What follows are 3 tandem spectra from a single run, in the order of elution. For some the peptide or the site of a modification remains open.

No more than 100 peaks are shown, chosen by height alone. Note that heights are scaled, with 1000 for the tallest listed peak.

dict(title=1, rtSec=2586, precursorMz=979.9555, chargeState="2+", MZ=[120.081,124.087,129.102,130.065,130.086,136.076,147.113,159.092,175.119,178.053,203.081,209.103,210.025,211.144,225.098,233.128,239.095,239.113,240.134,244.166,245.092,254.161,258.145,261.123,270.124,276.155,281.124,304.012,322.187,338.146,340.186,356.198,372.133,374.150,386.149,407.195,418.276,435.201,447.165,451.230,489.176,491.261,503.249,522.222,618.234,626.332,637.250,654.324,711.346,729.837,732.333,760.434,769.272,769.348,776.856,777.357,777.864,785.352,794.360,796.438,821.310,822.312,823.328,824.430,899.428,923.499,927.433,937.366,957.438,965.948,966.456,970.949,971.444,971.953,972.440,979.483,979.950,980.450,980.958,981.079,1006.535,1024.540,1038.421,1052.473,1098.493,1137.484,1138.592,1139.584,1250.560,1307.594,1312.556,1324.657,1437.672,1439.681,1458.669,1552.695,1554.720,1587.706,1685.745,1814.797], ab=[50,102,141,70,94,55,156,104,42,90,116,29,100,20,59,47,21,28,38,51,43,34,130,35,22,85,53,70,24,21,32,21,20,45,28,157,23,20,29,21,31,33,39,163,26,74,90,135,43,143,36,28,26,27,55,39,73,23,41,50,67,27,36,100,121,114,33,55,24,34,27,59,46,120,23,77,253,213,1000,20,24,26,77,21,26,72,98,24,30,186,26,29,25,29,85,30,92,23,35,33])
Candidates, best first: no reliable match

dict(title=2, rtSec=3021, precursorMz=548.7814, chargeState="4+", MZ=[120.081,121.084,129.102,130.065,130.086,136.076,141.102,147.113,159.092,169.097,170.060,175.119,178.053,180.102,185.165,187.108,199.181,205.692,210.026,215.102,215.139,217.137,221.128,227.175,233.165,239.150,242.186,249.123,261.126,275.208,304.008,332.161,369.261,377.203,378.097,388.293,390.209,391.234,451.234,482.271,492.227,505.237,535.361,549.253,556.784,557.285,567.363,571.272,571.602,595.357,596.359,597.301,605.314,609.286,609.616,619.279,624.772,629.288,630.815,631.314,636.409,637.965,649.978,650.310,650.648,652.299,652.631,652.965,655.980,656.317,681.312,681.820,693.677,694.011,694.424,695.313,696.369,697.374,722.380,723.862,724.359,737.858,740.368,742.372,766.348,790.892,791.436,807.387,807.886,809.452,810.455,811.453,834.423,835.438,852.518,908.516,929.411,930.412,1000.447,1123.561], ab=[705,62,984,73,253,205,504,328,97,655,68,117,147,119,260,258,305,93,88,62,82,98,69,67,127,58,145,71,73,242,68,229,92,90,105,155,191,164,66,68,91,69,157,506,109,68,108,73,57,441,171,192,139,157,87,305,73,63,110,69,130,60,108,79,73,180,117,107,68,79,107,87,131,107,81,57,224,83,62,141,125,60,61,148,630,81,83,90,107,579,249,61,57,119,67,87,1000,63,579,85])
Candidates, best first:
* LLEEIEEKNPQLIIDTEK with a calcium ion in place of two protons (+37.947 Da) (unlocalised)	tentative, 40%
Identified fragments:
y1-H2O: 129.102
y1-NH3: 130.086
y1: 147.113
y3-H2O^2: 180.102
a2: 199.181
b2: 227.175
y3: 377.203
y4: 492.227
y5: 605.314
y16^3: 655.980
y16^3 iso1: 656.317
b11^2: 681.312
y17^3: 693.677
y17^3 iso1: 694.011
b12^2: 737.858

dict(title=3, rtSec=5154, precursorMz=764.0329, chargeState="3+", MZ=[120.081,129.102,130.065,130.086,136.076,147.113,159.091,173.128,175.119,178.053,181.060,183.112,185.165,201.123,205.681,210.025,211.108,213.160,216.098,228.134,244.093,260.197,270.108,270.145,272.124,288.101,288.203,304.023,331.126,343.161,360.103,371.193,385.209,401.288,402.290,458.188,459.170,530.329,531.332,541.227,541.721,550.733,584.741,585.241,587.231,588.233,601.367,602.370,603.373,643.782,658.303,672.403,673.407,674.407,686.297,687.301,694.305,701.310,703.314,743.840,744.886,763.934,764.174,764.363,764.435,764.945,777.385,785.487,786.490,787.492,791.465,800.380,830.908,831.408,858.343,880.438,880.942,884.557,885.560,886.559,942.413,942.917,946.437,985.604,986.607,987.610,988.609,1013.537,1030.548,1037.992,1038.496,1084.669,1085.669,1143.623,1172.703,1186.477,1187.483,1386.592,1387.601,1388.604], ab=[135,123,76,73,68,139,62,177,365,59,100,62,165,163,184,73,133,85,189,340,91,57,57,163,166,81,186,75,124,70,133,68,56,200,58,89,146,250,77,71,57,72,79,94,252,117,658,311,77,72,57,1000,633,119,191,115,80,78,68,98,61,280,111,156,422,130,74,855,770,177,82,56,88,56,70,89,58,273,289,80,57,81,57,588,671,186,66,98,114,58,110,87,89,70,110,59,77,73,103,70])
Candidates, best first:
* SQDAEVGDGTTSVTLLAAEFLK + a calcium ion in place of two protons (+37.947 Da) (site open)	tentative, 40%
Identified fragments:
imm F: 120.081
y1-H2O: 129.102
y1-NH3: 130.086
y1: 147.113
b2: 216.098
y2: 260.197
b3: 331.126
y7: 791.465
y16^2: 830.908
y16^2 iso1: 831.408
y17^2: 880.438
y17^2 iso1: 880.942
y20^2: 1037.992
y20^2 iso1: 1038.496

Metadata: organism=Homo sapiens. Single-cell label-free proteomics compared human oocytes at the germinal vesicle (immature) stage with metaphase II oocytes matured in vitro or in vivo, to describe protein changes during maturation and heterogeneity of in vitro matured oocytes. Several oocytes were often taken from the same donor. The sample: material: oocyte (single cell); time: germinal vesicle stage; treatment: none (immature). The sample was digested using trypsin. Instrument used: Q Exactive HF. Fragmentation used: HCD.